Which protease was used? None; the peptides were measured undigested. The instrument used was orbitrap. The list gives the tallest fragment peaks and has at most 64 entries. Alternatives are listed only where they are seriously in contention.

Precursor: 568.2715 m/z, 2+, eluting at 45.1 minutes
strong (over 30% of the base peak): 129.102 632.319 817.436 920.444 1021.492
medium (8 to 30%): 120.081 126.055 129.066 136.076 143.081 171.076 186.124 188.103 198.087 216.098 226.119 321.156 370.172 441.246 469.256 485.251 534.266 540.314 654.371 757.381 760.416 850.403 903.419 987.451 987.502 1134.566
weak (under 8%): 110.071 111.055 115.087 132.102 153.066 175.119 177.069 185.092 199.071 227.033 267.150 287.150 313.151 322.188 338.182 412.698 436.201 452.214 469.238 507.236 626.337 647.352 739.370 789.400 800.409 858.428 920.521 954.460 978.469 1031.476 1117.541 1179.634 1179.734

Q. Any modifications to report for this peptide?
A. The answer is no.

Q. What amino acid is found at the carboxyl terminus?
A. Y = tyrosine.

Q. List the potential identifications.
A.
1. NTCGKFFRY | 99%

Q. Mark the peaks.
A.
mz,ion
338.182,y2+
485.251,y3+
632.319,y4+
760.416,y5+
817.436,y6+
920.444,y7+
1021.492,y8+
216.098,b2+
954.460,b8+
321.156,y2-NH3+
800.409,y6-NH3+
903.419,y7-NH3+
452.214,y7-NH3++
198.087,b2-H2O+
199.071,b2-NH3+
188.103,a2+
186.124,int. GK
436.201,int. CGKF
120.081,immonium F
136.076,immonium Y

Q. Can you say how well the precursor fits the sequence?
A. Calculated m/z 568.2713 implies an error of +0.3 ppm.